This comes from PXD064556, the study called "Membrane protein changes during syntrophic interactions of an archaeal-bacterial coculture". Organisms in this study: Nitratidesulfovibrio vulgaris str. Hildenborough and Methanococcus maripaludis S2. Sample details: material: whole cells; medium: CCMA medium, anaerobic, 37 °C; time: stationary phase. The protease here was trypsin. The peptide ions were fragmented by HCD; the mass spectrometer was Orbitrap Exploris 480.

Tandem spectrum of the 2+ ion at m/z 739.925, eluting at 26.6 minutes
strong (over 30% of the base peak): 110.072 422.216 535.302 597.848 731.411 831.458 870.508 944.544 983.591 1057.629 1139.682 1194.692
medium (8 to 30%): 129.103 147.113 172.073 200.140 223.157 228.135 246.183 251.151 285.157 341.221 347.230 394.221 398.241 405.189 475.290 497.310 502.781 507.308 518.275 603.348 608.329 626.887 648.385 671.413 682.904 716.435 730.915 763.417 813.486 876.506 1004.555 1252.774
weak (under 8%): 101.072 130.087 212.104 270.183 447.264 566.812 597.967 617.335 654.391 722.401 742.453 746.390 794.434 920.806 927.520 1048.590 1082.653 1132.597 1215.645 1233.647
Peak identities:
147.113	y1 +K
246.183	y2 +V
347.230	y3 +T
475.290	y4 +Q
603.348	y5 +Q
716.435	y6 +L
831.458	y7 +D
944.544	y8 +I
1057.629	y9 +I
1194.692	y10 +H
597.848	y10(2+)
654.391	y11(2+) +I
682.904	y12(2+) +G
172.073	b2 +NG
285.157	b3 +I
422.216	b4 +H
535.302	b5 +I
648.385	b6 +I
763.417	b7 +D
876.506	b8 +L
1004.555	b9 +Q
502.781	b9(2+)
566.812	b10(2+) +Q
617.335	b11(2+) +T
129.103	y1-H2O
130.087	y1-NH3
927.520	y8-NH3
405.189	b4-NH3
518.275	b5-NH3
746.390	b7-NH3
1215.645	b11-H2O
608.329	b11-H2O(2+)
394.221	a4
507.308	a5
730.915	p-H2O(2+)
731.411	p-NH3(2+)
223.157	int. IH-CO
251.151	int. IH
101.072	imm Q
110.072	imm H
Likeliest peptide: NGIHIIDLQQTVK
Confidence in the match: 99%
Elemental formula: C65H111N19O20
Intensity explained: 74%
Bonds covered: 12 of 12
Protein: Small ribosomal subunit protein uS2 (rpsB, Q72DQ5)
Position in protein: 36-48
Organism: Nitratidesulfovibrio vulgaris
Precursor neutral mass: 1477.835 Da
Residues the ladder does not order: none
Probably mixed in: NIIGVIGAAPEVAKK, 2+, precursor 740.45. Ions: b2 228.135, b3 341.221, b4 398.241, b5 497.310, y6 671.413, y7 742.453, y8 813.486, y9 870.508, y10 983.591, y12 1139.682, y13 1252.774